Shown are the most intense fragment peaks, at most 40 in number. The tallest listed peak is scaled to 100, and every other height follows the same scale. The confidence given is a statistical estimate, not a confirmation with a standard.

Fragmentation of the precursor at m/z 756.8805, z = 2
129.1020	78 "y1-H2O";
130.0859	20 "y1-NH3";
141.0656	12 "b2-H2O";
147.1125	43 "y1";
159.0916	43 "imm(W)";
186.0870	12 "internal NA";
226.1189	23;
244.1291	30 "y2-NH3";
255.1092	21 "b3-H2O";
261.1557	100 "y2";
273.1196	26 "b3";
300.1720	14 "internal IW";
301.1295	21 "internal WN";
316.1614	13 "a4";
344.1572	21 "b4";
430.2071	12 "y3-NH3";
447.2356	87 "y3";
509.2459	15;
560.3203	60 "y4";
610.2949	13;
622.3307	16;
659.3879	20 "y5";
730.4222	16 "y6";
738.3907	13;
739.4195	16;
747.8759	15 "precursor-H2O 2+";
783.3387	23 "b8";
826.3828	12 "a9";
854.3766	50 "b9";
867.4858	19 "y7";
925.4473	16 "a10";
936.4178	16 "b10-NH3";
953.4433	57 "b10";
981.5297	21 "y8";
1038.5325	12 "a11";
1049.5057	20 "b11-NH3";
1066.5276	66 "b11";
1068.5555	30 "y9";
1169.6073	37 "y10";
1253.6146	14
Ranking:
1. GTNATSNHAVIWNK	0.99
Modifications: none
Calculated mass: 1511.7481 Da
Precursor mass error: -1.1 ppm
Residues whose order the peaks leave open: G1-N3

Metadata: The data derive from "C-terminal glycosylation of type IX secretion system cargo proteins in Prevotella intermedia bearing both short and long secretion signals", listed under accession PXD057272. The sample was prepared from Prevotella intermedia ATCC 25611 = DSM 20706. Proteolysis was carried out with trypsin. Acquisition instrument: Orbitrap Fusion Lumos.